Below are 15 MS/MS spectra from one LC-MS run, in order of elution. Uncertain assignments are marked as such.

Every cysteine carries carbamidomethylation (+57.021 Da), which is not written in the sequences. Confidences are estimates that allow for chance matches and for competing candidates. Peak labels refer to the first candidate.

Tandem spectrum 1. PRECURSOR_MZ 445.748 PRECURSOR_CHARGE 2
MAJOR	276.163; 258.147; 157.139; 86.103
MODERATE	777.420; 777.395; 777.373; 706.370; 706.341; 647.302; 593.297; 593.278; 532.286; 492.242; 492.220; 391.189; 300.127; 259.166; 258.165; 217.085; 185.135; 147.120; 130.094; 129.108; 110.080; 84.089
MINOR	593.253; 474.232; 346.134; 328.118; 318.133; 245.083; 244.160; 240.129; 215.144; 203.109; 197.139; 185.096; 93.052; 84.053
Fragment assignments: 157.14 a2, 258.15 y2-H2O, 276.16 y2, 706.37 y6, 185.14 b2, 391.19 y3, 593.28 y5, 147.12 y1, 492.22 y4, 300.13 TTD-H2O internal, 777.40 y7, 318.13 TTD internal, 346.13 TDE internal, 328.12 TDE-H2O internal, 474.23 y4-H2O
Hits: {"IALTTDEK": 0.99}
Intensity explained: 43%; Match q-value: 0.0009; Protein's organism: Helicobacter pylori; Order not fixed by the main ion series: none

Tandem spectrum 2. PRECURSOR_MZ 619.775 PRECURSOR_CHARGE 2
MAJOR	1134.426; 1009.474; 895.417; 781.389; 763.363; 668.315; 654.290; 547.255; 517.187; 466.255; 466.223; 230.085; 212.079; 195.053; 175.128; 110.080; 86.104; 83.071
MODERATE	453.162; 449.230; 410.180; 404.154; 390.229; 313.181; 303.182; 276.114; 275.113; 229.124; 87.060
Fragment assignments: 668.32 y5, 466.26 y3, 230.09 b2, 781.39 y6, 175.13 y1, 1009.47 y9, 895.42 y7, 763.36 y6-H2O, 87.06 a1, 303.18 y2, 449.23 y3-NH3
Hits: {"NDGGNLSDYQR": 0.99}
Intensity explained: 46%; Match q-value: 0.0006; Protein's organism: Helicobacter pylori; Order not fixed by the main ion series: N1-D2, S7-D8

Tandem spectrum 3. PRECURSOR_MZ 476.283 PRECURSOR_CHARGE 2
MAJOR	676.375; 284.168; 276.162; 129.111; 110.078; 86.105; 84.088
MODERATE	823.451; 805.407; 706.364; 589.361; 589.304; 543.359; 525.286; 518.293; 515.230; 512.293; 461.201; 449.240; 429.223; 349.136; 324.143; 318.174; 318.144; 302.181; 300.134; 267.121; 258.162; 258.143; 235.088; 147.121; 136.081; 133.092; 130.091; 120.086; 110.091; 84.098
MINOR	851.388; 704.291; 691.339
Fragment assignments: 676.38 y6, 276.16 b2, 130.09 y1-NH3, 258.16 b2-H2O, 258.14 y2-H2O, 823.45 y7, 589.36 y5
Hits: {"KFSTLVEK": 0.90}
Intensity explained: 20%; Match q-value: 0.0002; Order not fixed by the main ion series: T4-K8

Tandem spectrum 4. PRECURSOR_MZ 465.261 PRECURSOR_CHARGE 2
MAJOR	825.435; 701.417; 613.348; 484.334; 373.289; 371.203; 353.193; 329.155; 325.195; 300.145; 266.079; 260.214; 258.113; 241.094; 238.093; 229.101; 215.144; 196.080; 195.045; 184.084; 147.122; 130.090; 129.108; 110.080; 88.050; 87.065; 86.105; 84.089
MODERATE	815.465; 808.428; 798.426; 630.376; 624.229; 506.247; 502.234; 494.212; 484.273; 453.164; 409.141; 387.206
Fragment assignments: 701.42 y6, 613.35 y5-NH3, 130.09 y1-NH3, 229.10 b2, 373.29 y3, 798.43 y7-NH3, 815.47 y7, 630.38 y5
Hits: {"NNAQELLK": 0.99}
Intensity explained: 18%; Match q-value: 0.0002; Order not fixed by the main ion series: Q4-E5, L6-K8

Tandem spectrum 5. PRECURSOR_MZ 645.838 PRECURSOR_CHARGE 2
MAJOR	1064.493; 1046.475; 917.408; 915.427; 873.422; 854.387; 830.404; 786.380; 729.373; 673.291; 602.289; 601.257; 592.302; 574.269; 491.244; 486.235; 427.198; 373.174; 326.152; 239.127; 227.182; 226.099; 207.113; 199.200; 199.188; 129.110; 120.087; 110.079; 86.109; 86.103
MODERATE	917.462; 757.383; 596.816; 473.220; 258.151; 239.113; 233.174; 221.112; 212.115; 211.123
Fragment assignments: 199.19 a2, 1064.49 y9, 574.27 y5-H2O, 592.30 y5, 491.24 y4, 917.41 y8, 227.18 b2, 427.20 STHT internal, 729.37 y6, 373.17 y3-NH3, 830.40 y7, 326.15 STH internal, 1046.48 y9-H2O, 258.15 y2-H2O, 473.22 y4-H2O
Hits: {"ILFSTHTTNEK": 0.99}
Intensity explained: 40%; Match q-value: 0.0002; Protein's organism: Helicobacter pylori; Order not fixed by the main ion series: T8-K11

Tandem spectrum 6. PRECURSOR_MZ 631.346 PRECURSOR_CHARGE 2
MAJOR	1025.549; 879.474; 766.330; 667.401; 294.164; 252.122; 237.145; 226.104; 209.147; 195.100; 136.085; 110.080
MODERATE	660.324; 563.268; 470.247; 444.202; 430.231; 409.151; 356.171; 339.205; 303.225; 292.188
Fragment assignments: 879.47 b9, 667.40 y6, 209.15 a2, 294.16 b3, 1025.55 y10
Hits: {"VHGGIMGNIVHK": 0.90}
Intensity explained: 22%; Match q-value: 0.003; Order not fixed by the main ion series: V1-H2, G4-M6, G7-I9, V10-K12

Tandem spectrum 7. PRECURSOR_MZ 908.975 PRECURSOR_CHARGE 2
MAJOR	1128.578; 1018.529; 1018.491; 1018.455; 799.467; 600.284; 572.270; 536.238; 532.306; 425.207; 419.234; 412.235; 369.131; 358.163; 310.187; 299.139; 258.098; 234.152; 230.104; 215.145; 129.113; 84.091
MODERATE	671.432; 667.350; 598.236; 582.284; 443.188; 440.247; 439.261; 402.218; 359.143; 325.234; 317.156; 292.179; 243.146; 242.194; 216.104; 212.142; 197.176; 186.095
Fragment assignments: 419.23 y4, 1018.49 y9, 799.47 b7, 532.31 y5, 1128.58 y10-H2O, 299.14 SQT-H2O internal, 234.15 y2, 359.14 PCT internal, 671.43 b6, 242.19 b2, 402.22 y4-NH3, 440.25 b4-NH3, 317.16 SQT internal, 439.26 b4-H2O
Hits: {"KLSQTIQPCTQLNASK": 0.90}
Intensity explained: 31%; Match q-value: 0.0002; Order not fixed by the main ion series: K1-L2, S3-I6, P8-Q11, N13-A14, S15-K16

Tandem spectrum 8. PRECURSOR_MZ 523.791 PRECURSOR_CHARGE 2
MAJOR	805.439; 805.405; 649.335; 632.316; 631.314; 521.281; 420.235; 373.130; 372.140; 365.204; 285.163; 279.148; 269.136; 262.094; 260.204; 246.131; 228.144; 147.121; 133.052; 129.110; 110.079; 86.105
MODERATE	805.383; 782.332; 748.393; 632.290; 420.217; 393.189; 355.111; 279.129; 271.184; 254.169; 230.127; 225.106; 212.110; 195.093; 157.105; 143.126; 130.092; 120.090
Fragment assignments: 649.34 y5, 420.24 y3, 805.44 y7, 632.32 y5-NH3, 521.28 y4, 631.31 y5-H2O, 285.16 GVQ internal, 260.20 y2, 748.39 y6, 130.09 y1-NH3
Hits: {"AGLGVQTCLK": 0.99}
Intensity explained: 31%; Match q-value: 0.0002; Order not fixed by the main ion series: A1-L3, L9-K10

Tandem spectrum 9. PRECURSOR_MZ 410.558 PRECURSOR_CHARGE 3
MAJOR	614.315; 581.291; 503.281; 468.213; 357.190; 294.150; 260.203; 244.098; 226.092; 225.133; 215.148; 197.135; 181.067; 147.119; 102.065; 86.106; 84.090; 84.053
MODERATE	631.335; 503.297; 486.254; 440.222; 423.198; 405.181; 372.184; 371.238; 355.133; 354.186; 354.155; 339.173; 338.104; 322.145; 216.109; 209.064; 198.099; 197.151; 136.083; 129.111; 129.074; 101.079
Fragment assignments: 215.15 a2, 260.20 y2, 614.32 y5-NH3, 503.28 y4, 581.29 b5-H2O, 468.21 b4-H2O, 371.24 y3-H2O, 372.18 b3, 486.25 y4-NH3, 631.34 y5, 354.16 b3-H2O
Hits: {"EIENLQNEIK": 0.90}
Intensity explained: 27%; Order not fixed by the main ion series: E1-E3, N4-L5, N7-E8, I9-K10

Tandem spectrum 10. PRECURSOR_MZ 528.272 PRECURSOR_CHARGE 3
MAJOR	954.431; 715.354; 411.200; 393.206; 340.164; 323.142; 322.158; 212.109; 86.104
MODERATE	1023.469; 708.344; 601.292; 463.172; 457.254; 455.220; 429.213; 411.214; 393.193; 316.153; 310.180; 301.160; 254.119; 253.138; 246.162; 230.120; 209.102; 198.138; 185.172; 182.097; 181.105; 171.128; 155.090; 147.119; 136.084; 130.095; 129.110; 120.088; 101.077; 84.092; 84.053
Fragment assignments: 411.20 b5-H2O, 715.35 y6, 212.11 AAS-H2O internal, 340.16 b4-H2O, 310.18 y2, 429.21 b5, 182.10 b2-H2O, 147.12 y1, 230.12 AAS internal, 1023.47 y9-H2O, 253.14 b3-H2O, 457.25 y3, 254.12 b3-NH3, 301.16 y5^2+, 601.29 y5
Hits: {"QAASAIPTQNGSFYK": 0.90}
Intensity explained: 35%; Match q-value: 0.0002; Order not fixed by the main ion series: Q1-A5, I6-Q9, G11-S12

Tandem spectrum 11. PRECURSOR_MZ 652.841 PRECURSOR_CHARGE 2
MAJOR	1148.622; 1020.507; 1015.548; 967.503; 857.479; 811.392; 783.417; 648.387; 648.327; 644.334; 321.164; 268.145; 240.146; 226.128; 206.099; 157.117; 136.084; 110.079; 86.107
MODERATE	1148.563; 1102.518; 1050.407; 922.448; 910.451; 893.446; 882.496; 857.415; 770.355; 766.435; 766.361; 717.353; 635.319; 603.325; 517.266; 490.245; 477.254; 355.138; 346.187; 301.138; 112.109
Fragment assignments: 1020.51 y8, 644.33 p-NH3^2+, 268.15 b2-NH3, 783.42 a6, 857.48 y7, 811.39 b6, 967.50 b8, 321.16 y2-NH3, 648.33 b5, 477.25 y4-NH3, 1148.56 y9, 517.27 b4-H2O, 910.45 b7, 893.45 b7-NH3
Hits: {"RQYSLYVGYR": 0.99}
Intensity explained: 39%; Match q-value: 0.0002; Order not fixed by the main ion series: S4-L5, Y9-R10

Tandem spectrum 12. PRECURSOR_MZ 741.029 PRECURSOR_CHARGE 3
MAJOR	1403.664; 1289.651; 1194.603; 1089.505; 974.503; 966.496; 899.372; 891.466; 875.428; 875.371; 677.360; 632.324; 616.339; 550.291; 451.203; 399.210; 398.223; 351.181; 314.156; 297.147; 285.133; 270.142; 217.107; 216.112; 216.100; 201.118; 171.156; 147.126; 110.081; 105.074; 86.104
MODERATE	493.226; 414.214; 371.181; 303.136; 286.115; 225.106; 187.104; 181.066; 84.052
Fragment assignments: 1089.51 y10, 875.43 y8, 1403.66 y13, 1289.65 y12, 632.32 y6, 414.21 y3-NH3
Hits: {"VVSSDGATTNSITLNEGGSHFK": 0.60}

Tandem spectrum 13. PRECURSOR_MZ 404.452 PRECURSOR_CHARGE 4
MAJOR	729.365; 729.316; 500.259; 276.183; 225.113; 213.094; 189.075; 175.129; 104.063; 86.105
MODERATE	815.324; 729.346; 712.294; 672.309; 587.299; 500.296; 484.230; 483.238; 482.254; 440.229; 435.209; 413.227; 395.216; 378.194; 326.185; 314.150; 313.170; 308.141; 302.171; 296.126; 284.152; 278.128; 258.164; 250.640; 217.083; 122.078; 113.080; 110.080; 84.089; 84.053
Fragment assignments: 500.26 y4, 189.08 b2, 729.32 y7, 250.64 y4^2+, 258.16 y2-H2O, 395.22 y3-H2O, 672.31 y6, 413.23 y3, 284.15 b3-H2O, 712.29 y7-NH3, 482.25 y4-H2O, 483.24 y4-NH3, 308.14 y5^2+, 435.21 y9-H2O^2+
Hits: {"MGLPDTLGTGGDSHTR": 0.90}
Intensity explained: 33%; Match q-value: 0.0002; Protein's organism: Helicobacter pylori; Order not fixed by the main ion series: M1-G2, L3-T9, H14-R16

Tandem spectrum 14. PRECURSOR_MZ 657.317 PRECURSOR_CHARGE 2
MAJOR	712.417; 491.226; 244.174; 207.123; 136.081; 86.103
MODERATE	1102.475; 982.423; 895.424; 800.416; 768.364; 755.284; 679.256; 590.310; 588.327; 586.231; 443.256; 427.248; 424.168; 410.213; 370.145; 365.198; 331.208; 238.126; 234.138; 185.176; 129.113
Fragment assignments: 244.17 y2, 207.12 a2, 491.23 y4, 136.08 immonium Y, 590.31 y5, 331.21 y3, 895.42 y8
Hits: {"AYPSASFVCSPK": 0.90}
Intensity explained: 31%; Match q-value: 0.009; Protein's organism: Helicobacter pylori; Order not fixed by the main ion series: A1-S4, A5-F7, P11-K12

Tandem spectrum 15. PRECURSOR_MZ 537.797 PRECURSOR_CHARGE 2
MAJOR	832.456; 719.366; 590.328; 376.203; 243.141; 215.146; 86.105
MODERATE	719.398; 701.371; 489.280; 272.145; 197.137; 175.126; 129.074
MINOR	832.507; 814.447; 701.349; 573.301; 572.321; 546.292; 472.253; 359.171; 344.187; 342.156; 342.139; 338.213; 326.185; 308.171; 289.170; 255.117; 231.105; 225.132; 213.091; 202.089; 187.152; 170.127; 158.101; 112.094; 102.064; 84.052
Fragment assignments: 215.15 a2, 832.46 y7, 590.33 y5, 719.37 y6, 243.14 b2, 376.20 y3, 489.28 y4, 175.13 y1, 272.15 y2-NH3, 701.35 y6-H2O, 344.19 LET internal, 359.17 y3-NH3, 225.13 b2-H2O, 572.32 y5-H2O, 213.09 ET-H2O internal, 289.17 y2, 202.09 SN internal, 472.25 y4-NH3, 158.10 y1-NH3, 814.45 y7-H2O, 573.30 y5-NH3, 231.11 ET internal, 338.21 b3-H2O
Hits: {"EILETLSNR": 0.99}
Intensity explained: 74%; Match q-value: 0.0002; Protein's organism: Helicobacter pylori; Order not fixed by the main ion series: E1-I2

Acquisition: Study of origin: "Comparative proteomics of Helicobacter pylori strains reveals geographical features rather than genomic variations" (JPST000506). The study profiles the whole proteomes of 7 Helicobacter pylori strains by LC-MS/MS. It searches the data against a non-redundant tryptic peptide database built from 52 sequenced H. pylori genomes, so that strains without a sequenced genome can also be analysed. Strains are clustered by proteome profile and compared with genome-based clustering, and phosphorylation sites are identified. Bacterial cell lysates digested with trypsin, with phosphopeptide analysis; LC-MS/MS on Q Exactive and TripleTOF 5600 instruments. Enzymatic digestion was performed using trypsin.